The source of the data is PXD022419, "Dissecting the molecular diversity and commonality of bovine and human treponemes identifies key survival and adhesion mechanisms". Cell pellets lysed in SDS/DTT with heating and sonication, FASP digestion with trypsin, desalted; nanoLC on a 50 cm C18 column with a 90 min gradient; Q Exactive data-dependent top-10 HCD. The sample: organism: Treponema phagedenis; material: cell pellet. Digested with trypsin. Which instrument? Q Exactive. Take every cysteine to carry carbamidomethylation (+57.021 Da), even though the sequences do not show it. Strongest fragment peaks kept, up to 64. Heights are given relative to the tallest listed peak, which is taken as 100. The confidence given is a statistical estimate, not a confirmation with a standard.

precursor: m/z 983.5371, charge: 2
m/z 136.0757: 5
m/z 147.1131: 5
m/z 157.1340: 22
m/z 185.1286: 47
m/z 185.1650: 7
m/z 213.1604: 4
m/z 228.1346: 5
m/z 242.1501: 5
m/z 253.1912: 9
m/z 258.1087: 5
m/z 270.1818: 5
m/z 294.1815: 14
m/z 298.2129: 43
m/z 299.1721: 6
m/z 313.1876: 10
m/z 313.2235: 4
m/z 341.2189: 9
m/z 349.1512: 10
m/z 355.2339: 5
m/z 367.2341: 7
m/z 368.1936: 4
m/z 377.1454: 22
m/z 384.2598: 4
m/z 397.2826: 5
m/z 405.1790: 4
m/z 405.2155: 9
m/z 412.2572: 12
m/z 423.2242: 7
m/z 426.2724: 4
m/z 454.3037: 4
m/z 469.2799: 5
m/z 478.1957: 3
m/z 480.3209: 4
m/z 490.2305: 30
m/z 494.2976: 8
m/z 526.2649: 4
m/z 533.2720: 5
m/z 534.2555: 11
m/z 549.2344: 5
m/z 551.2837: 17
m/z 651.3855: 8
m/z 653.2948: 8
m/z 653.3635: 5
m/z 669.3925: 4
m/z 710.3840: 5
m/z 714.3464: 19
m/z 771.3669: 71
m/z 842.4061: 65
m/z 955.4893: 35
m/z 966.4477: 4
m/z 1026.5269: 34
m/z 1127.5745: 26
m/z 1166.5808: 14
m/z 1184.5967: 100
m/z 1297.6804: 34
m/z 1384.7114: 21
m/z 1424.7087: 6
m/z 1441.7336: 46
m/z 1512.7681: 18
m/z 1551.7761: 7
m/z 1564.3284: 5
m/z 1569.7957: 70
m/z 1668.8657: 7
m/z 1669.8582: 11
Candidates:
* AIIVGAGSLGTALAGYQEFK, probability 99%
Modified residues: none
Chemical formula: C90H144N22O27
Theoretical neutral mass: 1965.0571 Da
Share of listed intensity explained: 84%
Backbone bonds with an ion: 18 of 19
Order taken from the database: A1-I2
Peaks accounted for:
| m/z | ion |
|---|---|
| 136.0757 | imm(Y) |
| 147.1131 | y1 |
| 157.1340 | a2 |
| 185.1286 | b2 |
| 185.1650 | int(IV-CO) |
| 213.1604 | int(IV) |
| 228.1346 | int(VGA) |
| 242.1501 | int(LAG) |
| 258.1087 | int(QE) |
| 270.1818 | int(IVG) |
| 294.1815 | y2 |
| 298.2129 | b3 |
| 313.1876 | int(ALAG) |
| 341.2189 | int(IVGA) |
| 349.1512 | int(GYQ) |
| 397.2826 | b4 |
| 405.1790 | int(QEF) |
| 405.2155 | y3-H2O |
| 423.2242 | y3 |
| 454.3037 | b5 |
| 478.1957 | int(GYQE) |
| 533.2720 | y4-H2O |
| 534.2555 | y4-NH3 |
| 551.2837 | y4 |
| 651.3855 | b8-H2O |
| 669.3925 | b8 |
| 714.3464 | y5 |
| 771.3669 | y6 |
| 842.4061 | y7 |
| 955.4893 | y8 |
| 1026.5269 | y9 |
| 1127.5745 | y10 |
| 1166.5808 | y11-H2O |
| 1184.5967 | y11 |
| 1297.6804 | y12 |
| 1384.7114 | y13 |
| 1424.7087 | y14-NH3 |
| 1441.7336 | y14 |
| 1512.7681 | y15 |
| 1551.7761 | y16-H2O |
| 1569.7957 | y16 |
| 1668.8657 | y17 |
| 1669.8582 | y17 13C |